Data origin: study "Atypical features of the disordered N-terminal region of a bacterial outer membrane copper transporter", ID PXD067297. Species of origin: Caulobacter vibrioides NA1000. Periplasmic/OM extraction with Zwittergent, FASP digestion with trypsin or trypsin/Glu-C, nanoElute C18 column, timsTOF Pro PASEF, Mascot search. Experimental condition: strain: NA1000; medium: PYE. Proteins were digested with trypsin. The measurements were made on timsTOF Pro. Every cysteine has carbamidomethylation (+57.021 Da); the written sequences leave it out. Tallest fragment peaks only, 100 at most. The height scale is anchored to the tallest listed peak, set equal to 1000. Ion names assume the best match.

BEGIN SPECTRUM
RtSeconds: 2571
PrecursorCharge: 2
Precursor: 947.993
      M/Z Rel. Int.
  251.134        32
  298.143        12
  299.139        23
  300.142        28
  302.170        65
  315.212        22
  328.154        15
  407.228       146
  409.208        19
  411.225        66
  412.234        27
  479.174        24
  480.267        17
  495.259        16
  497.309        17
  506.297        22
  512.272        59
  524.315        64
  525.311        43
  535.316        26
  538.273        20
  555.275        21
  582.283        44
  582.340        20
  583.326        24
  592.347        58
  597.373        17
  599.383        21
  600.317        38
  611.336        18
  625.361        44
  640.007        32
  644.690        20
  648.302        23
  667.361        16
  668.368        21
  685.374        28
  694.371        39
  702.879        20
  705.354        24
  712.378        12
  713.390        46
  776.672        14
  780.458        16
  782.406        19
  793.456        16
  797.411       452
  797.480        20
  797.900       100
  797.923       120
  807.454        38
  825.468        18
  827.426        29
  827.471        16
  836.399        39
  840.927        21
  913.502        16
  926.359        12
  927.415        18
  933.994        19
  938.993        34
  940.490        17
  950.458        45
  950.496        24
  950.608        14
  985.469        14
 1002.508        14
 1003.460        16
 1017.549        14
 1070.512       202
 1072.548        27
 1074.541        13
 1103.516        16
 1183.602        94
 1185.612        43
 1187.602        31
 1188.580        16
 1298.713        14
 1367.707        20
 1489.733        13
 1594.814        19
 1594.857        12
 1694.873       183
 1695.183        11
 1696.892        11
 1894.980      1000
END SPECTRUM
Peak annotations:
m/z 302.17: b3
m/z 407.23: y3
m/z 411.23: internal PEAL
m/z 479.17: internal SFED
m/z 535.32: y4
m/z 592.35: y5
m/z 611.34: internal PEALIS
m/z 694.37: b7-H2O
m/z 712.38: b7
m/z 797.41: y14++
m/z 807.45: b8-H2O
m/z 825.47: b8
m/z 836.40: y7
m/z 938.99: prec-H2O++
m/z 1070.51: y9
m/z 1183.60: y10
m/z 1367.71: y12
m/z 1694.87: y15
m/z 1894.98: prec
Shortlist:
* SITPEALISFEDGKPYK (0.99)
Modified residues: none
Molecular formula: C87H135N19O28
Calculated mass: 1893.9724 Da
Share of listed intensity explained: 60%
Bond coverage: 9 of 16
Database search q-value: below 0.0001
Protein match: ROS/MUCR transcriptional regulator MucR1 (mucR1, A0A0H3C569)
Protein positions: 65-81
Organism: Caulobacter vibrioides
Observed mass: 1893.971 Da
Order not fixed by the main ion series: S1-I2, P4-E5, A6-L7, S9-F10, E11-D12, P15-K17